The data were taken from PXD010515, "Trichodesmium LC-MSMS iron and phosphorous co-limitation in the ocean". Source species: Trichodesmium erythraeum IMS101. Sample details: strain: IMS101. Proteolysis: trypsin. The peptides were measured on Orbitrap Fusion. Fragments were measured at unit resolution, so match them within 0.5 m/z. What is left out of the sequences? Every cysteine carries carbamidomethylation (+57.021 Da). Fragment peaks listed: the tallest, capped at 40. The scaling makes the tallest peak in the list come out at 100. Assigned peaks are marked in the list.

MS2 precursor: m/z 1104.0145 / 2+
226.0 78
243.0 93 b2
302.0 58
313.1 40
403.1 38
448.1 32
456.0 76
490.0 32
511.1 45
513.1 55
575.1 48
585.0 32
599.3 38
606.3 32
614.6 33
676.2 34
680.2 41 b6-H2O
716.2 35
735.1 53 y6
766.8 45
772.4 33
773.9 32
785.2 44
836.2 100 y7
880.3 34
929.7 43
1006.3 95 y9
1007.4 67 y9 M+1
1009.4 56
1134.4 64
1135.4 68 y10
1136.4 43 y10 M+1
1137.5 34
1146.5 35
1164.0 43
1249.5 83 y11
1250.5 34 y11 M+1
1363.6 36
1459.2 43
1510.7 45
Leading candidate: NQPGWDFLNEVATSLNMDR
Confidence in the match: 0.90
Mods: none
Calculated monoisotopic mass: 2206.0113 Da
Explained intensity: 34%
Bond coverage: 6 of 18
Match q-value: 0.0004